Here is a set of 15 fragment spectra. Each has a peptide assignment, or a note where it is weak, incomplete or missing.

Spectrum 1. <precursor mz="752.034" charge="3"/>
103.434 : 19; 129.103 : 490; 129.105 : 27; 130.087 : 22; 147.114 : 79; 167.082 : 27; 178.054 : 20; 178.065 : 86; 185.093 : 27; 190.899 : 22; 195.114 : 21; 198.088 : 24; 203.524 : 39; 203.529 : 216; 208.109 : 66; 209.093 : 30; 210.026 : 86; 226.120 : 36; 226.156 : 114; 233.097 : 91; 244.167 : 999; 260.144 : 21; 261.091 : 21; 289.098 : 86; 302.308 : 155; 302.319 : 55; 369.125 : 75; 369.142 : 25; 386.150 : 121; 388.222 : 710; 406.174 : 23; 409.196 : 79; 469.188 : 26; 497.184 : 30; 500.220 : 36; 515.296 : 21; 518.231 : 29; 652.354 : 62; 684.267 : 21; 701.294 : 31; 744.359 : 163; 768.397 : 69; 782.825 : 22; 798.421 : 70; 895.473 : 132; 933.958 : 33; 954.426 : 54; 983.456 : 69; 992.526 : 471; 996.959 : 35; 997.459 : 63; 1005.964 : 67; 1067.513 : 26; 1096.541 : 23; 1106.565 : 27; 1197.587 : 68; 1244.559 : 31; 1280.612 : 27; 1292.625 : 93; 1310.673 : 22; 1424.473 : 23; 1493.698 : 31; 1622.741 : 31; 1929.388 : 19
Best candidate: EMKESNPQLTIESDHRDPK
Reliability: near certain
Organism: Bos taurus | Measured neutral mass: 2253.080 Da
Annotated peaks: 129.103 -> y1-H2O, 130.087 -> y1-NH3, 147.114 -> y1, 226.156 -> y2-H2O, 233.097 -> a2, 244.167 -> y2, 261.091 -> b2, 409.196 -> internal-DHR, 500.220 -> b4-H2O, 515.296 -> y4, 518.231 -> b4, 652.354 -> y5, 701.294 -> b6-H2O, 744.359 -> b13(2+), 768.397 -> y13(2+), 983.456 -> y8, 996.959 -> b17-H2O(2+), 997.459 -> b17-NH3(2+), 1005.964 -> b17(2+), 1096.541 -> y9, 1197.587 -> y10, 1310.673 -> y11

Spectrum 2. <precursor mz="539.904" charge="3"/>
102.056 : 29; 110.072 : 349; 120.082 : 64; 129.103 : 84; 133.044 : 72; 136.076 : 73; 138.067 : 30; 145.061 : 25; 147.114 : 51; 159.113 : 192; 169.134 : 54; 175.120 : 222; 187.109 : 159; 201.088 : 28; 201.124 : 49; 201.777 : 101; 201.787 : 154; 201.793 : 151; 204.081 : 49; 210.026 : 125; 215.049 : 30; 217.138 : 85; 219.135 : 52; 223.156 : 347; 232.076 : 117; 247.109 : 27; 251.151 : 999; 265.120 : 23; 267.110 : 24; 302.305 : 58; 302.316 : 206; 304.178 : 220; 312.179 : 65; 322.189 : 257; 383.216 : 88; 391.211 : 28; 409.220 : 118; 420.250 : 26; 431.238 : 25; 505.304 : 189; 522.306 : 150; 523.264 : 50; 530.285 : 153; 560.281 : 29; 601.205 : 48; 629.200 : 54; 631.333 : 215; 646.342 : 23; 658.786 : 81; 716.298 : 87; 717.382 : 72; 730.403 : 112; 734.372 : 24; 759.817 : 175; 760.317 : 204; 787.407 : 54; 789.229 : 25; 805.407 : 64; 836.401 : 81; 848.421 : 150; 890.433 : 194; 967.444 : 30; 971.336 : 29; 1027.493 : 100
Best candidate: VSDC[Carbamidomethyl]EHC[Carbamidomethyl]VTFAHR
Reliability: near certain
Organism: Bos taurus | Measured neutral mass: 1616.690 Da
Annotated peaks: 102.056 -> immonium E, 110.072 -> immonium H, 120.082 -> immonium F, 133.044 -> immonium C(cam), 159.113 -> a2, 175.120 -> y1, 187.109 -> b2, 312.179 -> y2, 383.216 -> y3, 530.285 -> y4, 631.333 -> y5, 658.786 -> y10(2+), 716.298 -> y11(2+), 730.403 -> y6, 759.817 -> y12(2+), 760.317 -> y12(2+) isotope, 890.433 -> y7, 1027.493 -> y8

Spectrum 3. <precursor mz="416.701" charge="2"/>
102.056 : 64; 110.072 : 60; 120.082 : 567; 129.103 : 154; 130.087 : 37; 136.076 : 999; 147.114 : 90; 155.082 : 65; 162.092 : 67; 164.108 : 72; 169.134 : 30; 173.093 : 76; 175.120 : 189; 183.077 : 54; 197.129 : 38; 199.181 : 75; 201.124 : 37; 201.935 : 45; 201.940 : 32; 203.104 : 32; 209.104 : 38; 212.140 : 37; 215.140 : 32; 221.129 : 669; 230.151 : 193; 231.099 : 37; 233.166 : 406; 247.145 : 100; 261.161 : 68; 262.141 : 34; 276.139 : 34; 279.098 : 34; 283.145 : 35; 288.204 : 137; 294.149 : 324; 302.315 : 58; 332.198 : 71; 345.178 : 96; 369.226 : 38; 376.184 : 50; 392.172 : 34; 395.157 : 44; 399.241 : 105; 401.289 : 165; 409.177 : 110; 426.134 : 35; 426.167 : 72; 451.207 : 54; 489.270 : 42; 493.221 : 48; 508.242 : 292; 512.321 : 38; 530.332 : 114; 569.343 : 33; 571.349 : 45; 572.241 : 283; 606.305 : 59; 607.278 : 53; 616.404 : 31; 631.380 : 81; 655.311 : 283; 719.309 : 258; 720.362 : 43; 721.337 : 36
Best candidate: unknown
Measured neutral mass: 831.387 Da

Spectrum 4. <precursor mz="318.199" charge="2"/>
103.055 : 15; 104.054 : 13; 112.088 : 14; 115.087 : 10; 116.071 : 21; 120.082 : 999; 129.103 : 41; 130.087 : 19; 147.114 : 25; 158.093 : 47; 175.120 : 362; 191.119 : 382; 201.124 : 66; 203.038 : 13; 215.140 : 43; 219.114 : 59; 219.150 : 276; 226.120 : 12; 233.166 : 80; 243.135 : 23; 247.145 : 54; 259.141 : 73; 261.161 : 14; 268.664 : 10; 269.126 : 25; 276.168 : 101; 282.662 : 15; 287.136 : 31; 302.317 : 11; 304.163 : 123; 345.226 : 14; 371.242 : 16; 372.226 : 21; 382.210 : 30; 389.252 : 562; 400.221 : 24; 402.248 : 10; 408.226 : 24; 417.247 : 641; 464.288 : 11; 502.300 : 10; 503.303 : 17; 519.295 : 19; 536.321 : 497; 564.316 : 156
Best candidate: not identified
Measured neutral mass: 634.383 Da

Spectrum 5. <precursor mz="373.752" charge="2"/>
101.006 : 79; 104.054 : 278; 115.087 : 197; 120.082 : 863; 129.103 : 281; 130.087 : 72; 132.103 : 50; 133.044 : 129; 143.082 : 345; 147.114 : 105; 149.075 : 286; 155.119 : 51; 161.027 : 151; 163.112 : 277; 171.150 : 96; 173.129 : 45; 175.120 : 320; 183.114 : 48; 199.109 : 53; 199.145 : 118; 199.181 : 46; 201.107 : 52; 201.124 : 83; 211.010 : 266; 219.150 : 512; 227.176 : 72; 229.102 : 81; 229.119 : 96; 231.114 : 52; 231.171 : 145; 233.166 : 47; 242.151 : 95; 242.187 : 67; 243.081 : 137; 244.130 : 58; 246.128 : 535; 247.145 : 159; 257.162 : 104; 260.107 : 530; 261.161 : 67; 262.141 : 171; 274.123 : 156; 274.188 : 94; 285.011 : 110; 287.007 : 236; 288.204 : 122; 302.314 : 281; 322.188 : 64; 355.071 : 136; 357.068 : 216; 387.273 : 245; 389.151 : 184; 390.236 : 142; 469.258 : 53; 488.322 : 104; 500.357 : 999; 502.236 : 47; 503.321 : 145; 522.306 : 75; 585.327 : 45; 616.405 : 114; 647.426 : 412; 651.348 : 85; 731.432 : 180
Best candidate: unknown
Measured neutral mass: 745.489 Da

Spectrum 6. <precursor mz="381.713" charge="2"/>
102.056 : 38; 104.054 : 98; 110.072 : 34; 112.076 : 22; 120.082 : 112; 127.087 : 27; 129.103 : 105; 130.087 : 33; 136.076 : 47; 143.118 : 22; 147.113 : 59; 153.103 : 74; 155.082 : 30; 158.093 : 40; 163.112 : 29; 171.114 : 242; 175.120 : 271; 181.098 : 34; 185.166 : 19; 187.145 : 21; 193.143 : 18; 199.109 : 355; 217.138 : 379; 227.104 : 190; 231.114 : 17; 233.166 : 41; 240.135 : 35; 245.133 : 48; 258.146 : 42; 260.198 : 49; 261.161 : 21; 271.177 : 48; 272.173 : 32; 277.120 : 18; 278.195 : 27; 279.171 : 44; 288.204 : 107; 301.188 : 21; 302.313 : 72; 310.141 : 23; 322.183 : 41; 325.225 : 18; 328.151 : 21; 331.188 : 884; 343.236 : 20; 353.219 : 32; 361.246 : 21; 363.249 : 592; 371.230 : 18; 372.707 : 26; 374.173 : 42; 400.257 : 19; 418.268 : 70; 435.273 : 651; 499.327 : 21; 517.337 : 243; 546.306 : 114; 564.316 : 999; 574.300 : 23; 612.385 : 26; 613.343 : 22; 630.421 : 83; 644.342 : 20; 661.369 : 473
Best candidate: not identified
Measured neutral mass: 761.411 Da

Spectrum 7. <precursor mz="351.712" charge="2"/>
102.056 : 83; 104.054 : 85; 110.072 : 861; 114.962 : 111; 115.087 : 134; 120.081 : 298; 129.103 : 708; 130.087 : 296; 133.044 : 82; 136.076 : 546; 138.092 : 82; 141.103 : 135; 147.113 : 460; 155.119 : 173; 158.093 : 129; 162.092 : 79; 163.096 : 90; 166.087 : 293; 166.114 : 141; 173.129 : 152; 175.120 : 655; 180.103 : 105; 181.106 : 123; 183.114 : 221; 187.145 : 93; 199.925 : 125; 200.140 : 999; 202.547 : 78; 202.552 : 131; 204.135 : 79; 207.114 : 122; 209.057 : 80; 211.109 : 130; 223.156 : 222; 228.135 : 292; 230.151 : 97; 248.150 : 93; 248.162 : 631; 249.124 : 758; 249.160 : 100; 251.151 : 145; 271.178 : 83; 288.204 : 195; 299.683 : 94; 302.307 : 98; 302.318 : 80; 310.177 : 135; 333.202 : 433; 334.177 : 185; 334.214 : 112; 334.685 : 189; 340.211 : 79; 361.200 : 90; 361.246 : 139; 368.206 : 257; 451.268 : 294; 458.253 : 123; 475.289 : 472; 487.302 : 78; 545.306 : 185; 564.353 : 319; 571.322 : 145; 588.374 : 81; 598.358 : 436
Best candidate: NLGSIAK
Reliability: toss-up
Measured neutral mass: 701.409 Da
Annotated peaks: 129.103 -> y1-H2O, 130.087 -> y1-NH3, 147.113 -> y1, 200.140 -> a2, 211.109 -> b2-NH3, 228.135 -> b2, 458.253 -> y5-NH3, 475.289 -> y5, 588.374 -> y6

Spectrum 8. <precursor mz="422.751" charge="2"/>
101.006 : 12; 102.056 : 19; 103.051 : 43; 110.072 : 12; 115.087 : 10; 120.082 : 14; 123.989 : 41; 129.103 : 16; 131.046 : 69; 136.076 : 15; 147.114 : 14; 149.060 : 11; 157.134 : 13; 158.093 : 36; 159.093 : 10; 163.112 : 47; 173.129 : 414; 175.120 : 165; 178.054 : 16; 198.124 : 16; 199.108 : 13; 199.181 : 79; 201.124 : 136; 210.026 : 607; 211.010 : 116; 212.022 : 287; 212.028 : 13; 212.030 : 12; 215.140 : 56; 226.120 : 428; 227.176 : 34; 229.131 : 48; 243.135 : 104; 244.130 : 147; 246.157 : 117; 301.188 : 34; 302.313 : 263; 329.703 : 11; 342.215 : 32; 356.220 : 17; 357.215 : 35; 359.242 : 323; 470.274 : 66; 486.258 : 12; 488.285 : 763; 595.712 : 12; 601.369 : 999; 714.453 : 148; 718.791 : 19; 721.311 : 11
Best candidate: DKLEIAR
Reliability: likely
Competing matches: DLKELAR (long shot)
Measured neutral mass: 843.487 Da
Annotated peaks (best match): 102.056 -> immonium E, 158.093 -> y1-NH3, 175.120 -> y1, 215.140 -> internal-LE-CO, 226.120 -> b2-H2O, 229.131 -> y2-NH3, 243.135 -> internal-LE, 244.130 -> b2, 246.157 -> y2, 301.188 -> y5(2+), 342.215 -> y3-NH3, 356.220 -> internal-LEI, 357.215 -> b3, 359.242 -> y3, 470.274 -> y4-H2O, 486.258 -> b4, 488.285 -> y4, 601.369 -> y5

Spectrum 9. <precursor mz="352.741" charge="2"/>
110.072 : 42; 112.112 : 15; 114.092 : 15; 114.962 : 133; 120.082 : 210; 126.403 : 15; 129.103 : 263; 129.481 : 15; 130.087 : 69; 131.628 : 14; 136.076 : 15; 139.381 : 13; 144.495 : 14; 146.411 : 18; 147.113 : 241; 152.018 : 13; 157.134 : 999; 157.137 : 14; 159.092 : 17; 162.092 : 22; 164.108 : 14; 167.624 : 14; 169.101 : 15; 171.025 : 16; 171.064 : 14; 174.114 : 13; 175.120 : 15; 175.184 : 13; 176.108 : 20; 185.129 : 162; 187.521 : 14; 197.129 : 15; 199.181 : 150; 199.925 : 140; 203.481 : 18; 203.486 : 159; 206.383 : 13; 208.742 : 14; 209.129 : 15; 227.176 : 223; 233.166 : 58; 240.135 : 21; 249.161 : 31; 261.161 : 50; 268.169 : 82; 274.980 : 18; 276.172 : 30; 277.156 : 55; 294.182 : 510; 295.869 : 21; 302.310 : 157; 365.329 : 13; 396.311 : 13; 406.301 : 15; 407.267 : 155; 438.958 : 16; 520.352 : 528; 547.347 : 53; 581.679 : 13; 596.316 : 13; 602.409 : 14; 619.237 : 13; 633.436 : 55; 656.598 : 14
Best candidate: no reliable match
Measured neutral mass: 703.467 Da

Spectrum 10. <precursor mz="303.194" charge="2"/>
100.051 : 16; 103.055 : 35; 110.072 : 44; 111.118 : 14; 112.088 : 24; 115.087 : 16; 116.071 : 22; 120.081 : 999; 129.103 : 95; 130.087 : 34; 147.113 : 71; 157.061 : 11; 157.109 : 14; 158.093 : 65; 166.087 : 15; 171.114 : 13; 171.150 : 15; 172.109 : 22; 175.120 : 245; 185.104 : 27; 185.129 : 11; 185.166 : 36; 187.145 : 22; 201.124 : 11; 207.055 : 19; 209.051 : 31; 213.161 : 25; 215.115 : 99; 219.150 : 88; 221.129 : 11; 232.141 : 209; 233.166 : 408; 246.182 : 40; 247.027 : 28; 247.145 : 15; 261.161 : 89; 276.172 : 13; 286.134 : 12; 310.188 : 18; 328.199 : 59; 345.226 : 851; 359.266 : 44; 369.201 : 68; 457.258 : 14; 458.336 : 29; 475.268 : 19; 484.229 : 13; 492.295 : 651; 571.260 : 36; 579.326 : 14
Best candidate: no confident match
Measured neutral mass: 604.373 Da

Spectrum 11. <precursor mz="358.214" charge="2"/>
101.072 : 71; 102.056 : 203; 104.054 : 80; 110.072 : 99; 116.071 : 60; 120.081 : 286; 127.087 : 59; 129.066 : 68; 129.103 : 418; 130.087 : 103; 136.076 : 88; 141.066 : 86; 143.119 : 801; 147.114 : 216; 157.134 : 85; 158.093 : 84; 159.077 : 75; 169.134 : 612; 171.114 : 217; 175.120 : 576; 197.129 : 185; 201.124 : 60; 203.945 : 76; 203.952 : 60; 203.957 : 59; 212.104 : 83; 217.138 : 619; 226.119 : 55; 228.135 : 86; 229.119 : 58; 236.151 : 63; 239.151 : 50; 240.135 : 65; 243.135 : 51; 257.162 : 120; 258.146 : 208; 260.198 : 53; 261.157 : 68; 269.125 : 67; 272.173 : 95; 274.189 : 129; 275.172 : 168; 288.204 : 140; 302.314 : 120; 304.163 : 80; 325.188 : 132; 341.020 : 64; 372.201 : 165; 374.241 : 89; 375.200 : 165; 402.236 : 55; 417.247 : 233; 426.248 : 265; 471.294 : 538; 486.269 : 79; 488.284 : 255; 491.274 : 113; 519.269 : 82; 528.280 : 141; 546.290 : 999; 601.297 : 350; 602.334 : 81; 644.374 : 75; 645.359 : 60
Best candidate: no peptide assigned
Measured neutral mass: 714.413 Da

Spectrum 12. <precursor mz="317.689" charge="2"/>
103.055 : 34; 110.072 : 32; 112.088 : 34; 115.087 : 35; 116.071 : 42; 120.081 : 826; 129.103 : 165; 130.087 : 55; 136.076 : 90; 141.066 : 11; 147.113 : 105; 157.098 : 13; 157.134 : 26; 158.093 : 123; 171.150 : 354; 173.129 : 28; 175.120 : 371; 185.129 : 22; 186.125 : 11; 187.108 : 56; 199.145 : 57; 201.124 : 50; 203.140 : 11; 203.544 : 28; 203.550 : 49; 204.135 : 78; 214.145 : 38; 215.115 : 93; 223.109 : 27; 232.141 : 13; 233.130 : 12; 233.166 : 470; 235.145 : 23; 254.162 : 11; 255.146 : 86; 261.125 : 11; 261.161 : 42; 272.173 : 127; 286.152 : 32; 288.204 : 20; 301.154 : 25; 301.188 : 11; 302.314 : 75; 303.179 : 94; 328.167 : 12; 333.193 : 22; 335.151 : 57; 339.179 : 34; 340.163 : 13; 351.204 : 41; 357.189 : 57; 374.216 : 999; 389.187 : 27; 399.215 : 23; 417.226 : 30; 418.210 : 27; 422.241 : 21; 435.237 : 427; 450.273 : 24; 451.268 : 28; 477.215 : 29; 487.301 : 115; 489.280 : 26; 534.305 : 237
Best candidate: unknown
Measured neutral mass: 633.363 Da

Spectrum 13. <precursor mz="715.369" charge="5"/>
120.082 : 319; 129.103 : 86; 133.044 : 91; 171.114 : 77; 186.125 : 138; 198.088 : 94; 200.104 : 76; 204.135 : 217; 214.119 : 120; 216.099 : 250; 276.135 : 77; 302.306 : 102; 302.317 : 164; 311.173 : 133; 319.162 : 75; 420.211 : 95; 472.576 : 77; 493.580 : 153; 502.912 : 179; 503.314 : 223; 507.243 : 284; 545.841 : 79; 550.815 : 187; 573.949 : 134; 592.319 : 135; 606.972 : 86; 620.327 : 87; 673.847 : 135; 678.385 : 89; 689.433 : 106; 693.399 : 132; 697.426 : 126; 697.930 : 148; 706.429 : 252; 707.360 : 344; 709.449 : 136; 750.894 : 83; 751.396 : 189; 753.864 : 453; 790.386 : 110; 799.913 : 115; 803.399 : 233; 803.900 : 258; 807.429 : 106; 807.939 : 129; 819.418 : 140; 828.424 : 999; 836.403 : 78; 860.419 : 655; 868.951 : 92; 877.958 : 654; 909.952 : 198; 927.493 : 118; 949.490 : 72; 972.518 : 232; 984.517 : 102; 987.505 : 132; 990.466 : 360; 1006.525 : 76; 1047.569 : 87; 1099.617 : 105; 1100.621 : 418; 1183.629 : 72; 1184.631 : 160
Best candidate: TPLSAAAHTHPVYC[Carbamidomethyl]VNVVGTQNAHNLISISTDGK
Reliability: near certain
Organism: Bos taurus | Measured neutral mass: 3571.809 Da
Annotated peaks: 129.103 -> y1-H2O, 133.044 -> immonium C(cam), 171.114 -> a2, 186.125 -> y2-H2O, 204.135 -> y2, 214.119 -> internal-VN, 319.162 -> y3, 420.211 -> y4, 502.912 -> b14(3+), 507.243 -> y5, 573.949 -> b16(3+), 592.319 -> b12(2+), 606.972 -> b17(3+), 620.327 -> y6, 673.847 -> b13(2+), 707.360 -> y7, 753.864 -> b14(2+), 799.913 -> y15(2+), 803.399 -> b15(2+), 803.900 -> b15(2+) isotope, 819.418 -> y16-H2O(2+), 828.424 -> y16(2+), 860.419 -> b16(2+), 868.951 -> y17-H2O(2+), 877.958 -> y17(2+), 909.952 -> b17(2+), 927.493 -> y18(2+), 984.517 -> y19(2+), 987.505 -> b10, 1047.569 -> y10, 1183.629 -> b12, 1184.631 -> y11

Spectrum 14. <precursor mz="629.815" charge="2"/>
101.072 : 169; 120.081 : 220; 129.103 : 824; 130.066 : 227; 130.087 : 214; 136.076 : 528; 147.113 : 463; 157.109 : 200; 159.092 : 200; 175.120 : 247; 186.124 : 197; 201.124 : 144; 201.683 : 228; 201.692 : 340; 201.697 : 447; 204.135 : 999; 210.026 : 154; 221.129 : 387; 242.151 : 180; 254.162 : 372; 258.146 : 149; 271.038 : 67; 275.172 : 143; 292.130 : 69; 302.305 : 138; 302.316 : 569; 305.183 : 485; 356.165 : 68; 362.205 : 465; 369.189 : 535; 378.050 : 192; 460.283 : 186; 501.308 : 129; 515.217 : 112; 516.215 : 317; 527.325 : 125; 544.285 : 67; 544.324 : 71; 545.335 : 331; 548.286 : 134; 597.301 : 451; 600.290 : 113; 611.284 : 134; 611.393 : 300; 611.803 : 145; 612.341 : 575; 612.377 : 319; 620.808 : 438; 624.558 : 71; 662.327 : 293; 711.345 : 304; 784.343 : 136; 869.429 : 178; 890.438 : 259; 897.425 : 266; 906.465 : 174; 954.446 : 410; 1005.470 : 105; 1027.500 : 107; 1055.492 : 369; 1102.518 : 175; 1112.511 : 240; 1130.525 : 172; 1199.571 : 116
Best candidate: not identified
Measured neutral mass: 1257.615 Da

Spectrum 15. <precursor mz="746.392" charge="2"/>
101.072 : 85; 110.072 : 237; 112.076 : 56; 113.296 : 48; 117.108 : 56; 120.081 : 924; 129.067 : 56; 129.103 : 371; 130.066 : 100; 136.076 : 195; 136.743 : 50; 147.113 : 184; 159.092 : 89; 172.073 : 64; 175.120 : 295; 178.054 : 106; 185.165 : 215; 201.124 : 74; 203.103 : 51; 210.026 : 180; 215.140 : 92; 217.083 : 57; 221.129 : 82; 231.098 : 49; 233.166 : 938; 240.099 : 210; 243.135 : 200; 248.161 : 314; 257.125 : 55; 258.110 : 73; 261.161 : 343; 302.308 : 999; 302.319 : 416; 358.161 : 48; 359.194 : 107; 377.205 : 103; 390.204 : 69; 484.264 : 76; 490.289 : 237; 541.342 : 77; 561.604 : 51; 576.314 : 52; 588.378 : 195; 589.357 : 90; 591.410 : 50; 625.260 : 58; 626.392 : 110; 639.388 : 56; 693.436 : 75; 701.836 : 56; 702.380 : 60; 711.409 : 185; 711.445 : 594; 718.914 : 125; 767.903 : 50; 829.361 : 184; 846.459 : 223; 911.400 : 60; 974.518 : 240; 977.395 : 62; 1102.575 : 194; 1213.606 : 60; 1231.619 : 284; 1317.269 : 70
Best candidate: none found
Measured neutral mass: 1490.769 Da

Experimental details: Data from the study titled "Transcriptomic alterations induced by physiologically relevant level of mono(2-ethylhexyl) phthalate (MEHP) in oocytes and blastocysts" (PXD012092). The sample was sourced from Bos taurus. Pooled oocytes lysed in 8 M urea, reduced, alkylated, trypsin digested, desalted on Oasis HLB; nanoAcquity UPLC with a T3 HSS C18 column and a 155 min gradient; Q Exactive HF, DDA Top20. Sample details: material: in vitro matured oocytes (pool of 200). Proteolysis was carried out with trypsin.